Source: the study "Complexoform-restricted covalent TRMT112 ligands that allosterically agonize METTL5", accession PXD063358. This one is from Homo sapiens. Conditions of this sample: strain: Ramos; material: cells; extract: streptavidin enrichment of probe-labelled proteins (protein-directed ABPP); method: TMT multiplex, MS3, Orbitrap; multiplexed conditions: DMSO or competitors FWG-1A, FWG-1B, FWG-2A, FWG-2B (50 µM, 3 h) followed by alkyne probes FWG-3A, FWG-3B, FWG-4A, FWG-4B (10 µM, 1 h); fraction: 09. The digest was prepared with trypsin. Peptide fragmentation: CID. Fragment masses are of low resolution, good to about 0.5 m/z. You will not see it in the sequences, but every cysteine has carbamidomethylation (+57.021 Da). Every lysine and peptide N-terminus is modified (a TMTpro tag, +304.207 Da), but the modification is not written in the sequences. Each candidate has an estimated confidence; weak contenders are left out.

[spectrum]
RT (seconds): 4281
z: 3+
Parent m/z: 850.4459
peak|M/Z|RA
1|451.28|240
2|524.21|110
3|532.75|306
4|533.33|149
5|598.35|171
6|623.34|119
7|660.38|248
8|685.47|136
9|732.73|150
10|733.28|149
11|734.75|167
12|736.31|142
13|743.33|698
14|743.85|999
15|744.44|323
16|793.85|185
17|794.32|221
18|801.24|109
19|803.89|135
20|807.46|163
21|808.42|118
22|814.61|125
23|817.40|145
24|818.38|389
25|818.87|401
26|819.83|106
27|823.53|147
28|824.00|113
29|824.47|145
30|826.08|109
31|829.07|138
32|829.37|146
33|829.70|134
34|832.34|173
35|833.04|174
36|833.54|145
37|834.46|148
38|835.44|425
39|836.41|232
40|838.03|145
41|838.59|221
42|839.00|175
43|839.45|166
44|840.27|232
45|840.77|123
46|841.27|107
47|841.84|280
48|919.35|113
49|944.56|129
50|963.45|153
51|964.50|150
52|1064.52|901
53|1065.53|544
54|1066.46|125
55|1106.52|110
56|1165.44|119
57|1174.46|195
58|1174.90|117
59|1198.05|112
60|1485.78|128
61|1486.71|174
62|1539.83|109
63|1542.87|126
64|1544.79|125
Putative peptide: ASCLVQTPPGQYSGNSFK
Confidence: 0.99
Formula: C100[13C]14H179N25[15N]4O34S | Calculated monoisotopic mass: 2548.3241 Da | Mass error: -3.2 ppm | Bonds covered: 10 of 17 | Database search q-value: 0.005 | Measured neutral mass: 2548.316 Da | Stretches of unproven order: A1-C3, P8-Q11, S13-N15
Labelled peaks: y1 451.28, y2 598.35, y3 685.47, y7 1106.52, y11 1485.78, y11 2+ 743.85, y12 2+ 794.32, b3 623.34, b4 736.31, b5 835.44, b6 963.45, b7 1064.52, b7 2+ 532.75, b12 2+ 803.89, b5-H2O 817.40, a5 807.46, b13-H2O 2+ or y5-H2O 838.59, b5 isotope 836.41, b7 isotope 1065.53